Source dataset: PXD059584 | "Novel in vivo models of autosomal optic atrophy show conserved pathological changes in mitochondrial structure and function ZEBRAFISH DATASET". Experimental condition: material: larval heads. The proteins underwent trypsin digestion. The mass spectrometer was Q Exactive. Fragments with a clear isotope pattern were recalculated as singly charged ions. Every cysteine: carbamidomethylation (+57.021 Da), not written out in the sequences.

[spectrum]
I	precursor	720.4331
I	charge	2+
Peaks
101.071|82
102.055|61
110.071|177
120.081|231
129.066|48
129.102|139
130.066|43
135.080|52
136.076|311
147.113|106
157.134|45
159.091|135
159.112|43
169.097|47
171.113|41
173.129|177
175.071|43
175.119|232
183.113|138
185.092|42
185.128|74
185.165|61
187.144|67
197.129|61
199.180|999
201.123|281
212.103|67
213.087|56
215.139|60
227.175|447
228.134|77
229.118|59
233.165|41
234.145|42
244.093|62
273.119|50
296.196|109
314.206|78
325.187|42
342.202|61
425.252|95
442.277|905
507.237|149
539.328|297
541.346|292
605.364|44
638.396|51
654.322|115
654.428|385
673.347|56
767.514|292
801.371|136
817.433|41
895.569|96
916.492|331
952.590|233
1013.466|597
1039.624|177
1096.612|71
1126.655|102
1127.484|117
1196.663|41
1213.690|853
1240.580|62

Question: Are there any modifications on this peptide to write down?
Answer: No, nothing to report.

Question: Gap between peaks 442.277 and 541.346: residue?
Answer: It works out to 99.069, which fits valine (V) (residue mass 99.068).

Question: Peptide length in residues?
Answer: Residue count: 14.

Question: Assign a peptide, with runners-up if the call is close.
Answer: LISSSGQILVPGIR (confidence 99%)

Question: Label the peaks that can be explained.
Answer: 101.071 (Q immonium) | 171.113 (int GI) | 173.129 (int IS-CO) | 175.071 (int SS) | 175.119 (y1) | 183.113 (int IS-H2O) | 197.129 (int VP) | 199.180 (a2) | 201.123 (int IS) | 227.175 (b2) | 273.119 (int SGQ) | 296.196 (b3-H2O) | 314.206 (b3) | 425.252 (y4-NH3) | 442.277 (y4) | 541.346 (y5) | 654.428 (y6) | 673.347 (b7) | 767.514 (y7) | 895.569 (y8) | 952.590 (y9) | 1039.624 (y10) | 1126.655 (y11) | 1196.663 (y12-NH3) | 1213.690 (y12)

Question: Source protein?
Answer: Uncharacterized protein LOC619255 precursor (cndp1, A0A8M1P6T9), residues 265 to 278.

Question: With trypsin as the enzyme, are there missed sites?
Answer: Missed sites: 0.

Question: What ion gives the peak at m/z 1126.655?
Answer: At m/z 1126.655 the ion is y11, which denotes the last 11 residues (SSGQILVPGIR), charge 1+.